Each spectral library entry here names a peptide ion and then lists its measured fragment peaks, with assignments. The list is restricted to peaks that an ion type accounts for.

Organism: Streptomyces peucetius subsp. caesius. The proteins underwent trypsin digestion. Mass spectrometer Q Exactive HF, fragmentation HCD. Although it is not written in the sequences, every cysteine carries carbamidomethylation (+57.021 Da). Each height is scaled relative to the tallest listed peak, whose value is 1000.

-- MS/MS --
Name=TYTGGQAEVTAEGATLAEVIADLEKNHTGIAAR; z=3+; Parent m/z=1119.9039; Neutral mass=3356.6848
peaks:
237.124|1000 = a2, 243.110|208 = int. GGQ, 265.119|522 = b2, 300.157|132 = int. AEV, 317.194|256 = y3, 344.158|391 = int. TGGQ,
366.167|186 = b3, 462.198|192 = b5-H2O, 480.213|139 = b5, 487.299|302 = y5, 588.350|329 = y6, 590.257|281 = b6-H2O,
608.275|163 = b6, 661.294|308 = b7-H2O, 679.305|165 = b7, 725.406|598 = y7, 790.335|229 = b8-H2O, 804.438|117 = y15++,
808.340|164 = b8, 839.450|437 = y8, 889.406|131 = b9-H2O, 904.492|153 = y17++, 907.424|129 = b9, 967.548|411 = y9,
1011.559|135 = y19++, 1075.582|451 = y21++, 1096.585|334 = y10, 1131.603|132 = y22-NH3++, 1140.105|268 = y22++, 1175.631|414 = y23++,
1209.673|559 = y11, 1217.648|207 = y24-NH3++, 1226.153|855 = y24++, 1267.173|131 = y25-NH3++, 1275.688|496 = y25++, 1324.701|402 = y12,
1331.692|153 = y26-NH3++, 1340.204|307 = y26++, 1340.701|608 = y26++ iso1, 1375.727|349 = y27++, 1377.193|245 = b27-NH3++, 1395.736|755 = y13,
1508.819|695 = y14, 1547.796|125 = b31-H2O++, 1607.894|351 = y15, 1736.945|259 = y16, 1807.984|425 = y17, 1921.066|135 = y18,
2022.079|118 = y19
Confidence: 99%

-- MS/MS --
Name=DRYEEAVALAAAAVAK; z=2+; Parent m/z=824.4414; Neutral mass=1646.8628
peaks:
129.103|533 = y1-H2O, 130.087|226 = y1-NH3, 136.076|176 = imm Y, 143.118|121 = int. AV-CO, 147.113|364 = y1, 171.113|157 = int. AV,
185.129|145 = int. AL, 200.139|176 = y2-H2O, 201.123|154 = y2-NH3, 214.119|97 = int. AAA, 218.150|571 = y2, 242.149|148 = int. AVA,
255.109|82 = b2-NH3, 285.156|237 = int. AAAA, 317.218|263 = y3, 327.202|81 = int. ALAA, 388.256|172 = y4, 459.294|83 = y5,
467.717|252 = b8++, 524.258|504 = b9++, 559.778|1000 = b10++, 595.296|523 = b11++, 630.812|181 = b12++, 766.926|174 = y15++,
863.394|135 = b7, 934.422|337 = b8, 1047.518|191 = b9, 1118.539|150 = b10, 1189.585|143 = b11, 1260.620|175 = b12,
1331.661|378 = b13, 1402.741|145 = a14, 1430.730|249 = b14, 1501.755|98 = b15, 1502.757|127 = b15 iso1
Confidence: 99%

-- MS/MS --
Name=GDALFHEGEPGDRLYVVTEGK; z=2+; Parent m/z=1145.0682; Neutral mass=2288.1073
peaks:
186.125|104 = y2-H2O, 204.135|369 = y2, 244.093|409 = b3, 267.108|169 = int. HE, 285.134|152 = int. FH, 315.167|202 = y3-H2O,
329.181|137 = a4, 333.179|137 = y3, 357.178|201 = b4, 414.177|86 = int. FHE, 434.225|536 = y4, 453.173|155 = int. HEGE,
533.293|356 = y5, 613.312|260 = a6, 632.366|126 = y6, 641.304|468 = b6, 742.351|112 = a7, 770.350|424 = b7,
827.368|140 = b8, 829.392|183 = b15++, 878.917|146 = b16++, 893.443|261 = y16++, 956.413|641 = b9, 966.981|155 = y17++,
1023.510|101 = y18++, 1034.492|115 = b19-H2O++, 1043.511|126 = b19++, 1059.041|300 = y19++, 1064.614|380 = y9, 1136.057|181 = precursor-H2O++,
1225.515|136 = b12, 1316.685|114 = y12-NH3, 1333.712|1000 = y12, 1462.743|99 = y13, 1501.773|79 = y14-H2O, 1519.782|702 = y14,
1630.828|152 = y15-H2O, 1648.820|398 = y15, 1657.779|108 = b15, 1756.853|166 = b16, 1785.881|379 = y16, 1827.895|92 = a17,
1855.899|162 = b17, 1932.952|133 = y17
Confidence: 99%

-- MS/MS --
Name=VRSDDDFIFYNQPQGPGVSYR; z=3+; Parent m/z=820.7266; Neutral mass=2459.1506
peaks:
175.119|128 = y1, 226.119|94 = int. QP, 243.108|81 = int. NQ, 278.113|92 = int. YN, 283.143|133 = int. FY-CO, 311.138|54 = int. FY,
338.183|47 = y2, 425.217|191 = y3, 458.241|48 = b4, 480.750|136 = y9++, 535.774|43 = y10-H2O++, 573.264|68 = b5,
581.310|43 = y5, 678.357|189 = y6, 688.288|216 = b6, 718.355|41 = y7-NH3, 735.378|351 = y7, 835.359|269 = b7,
846.412|52 = y8-NH3, 863.437|92 = y8, 920.448|144 = a8, 943.473|44 = y9-NH3, 948.442|428 = b8, 960.490|1000 = y9,
1067.518|116 = a9, 1071.522|61 = y10-NH3, 1088.541|96 = y10, 1095.511|351 = b9, 1185.567|44 = y11-NH3, 1202.598|83 = y11,
1230.585|64 = precursor++, 1258.572|92 = b10, 1372.606|78 = b11, 1472.679|61 = a12, 1500.677|95 = b12
Confidence: 99%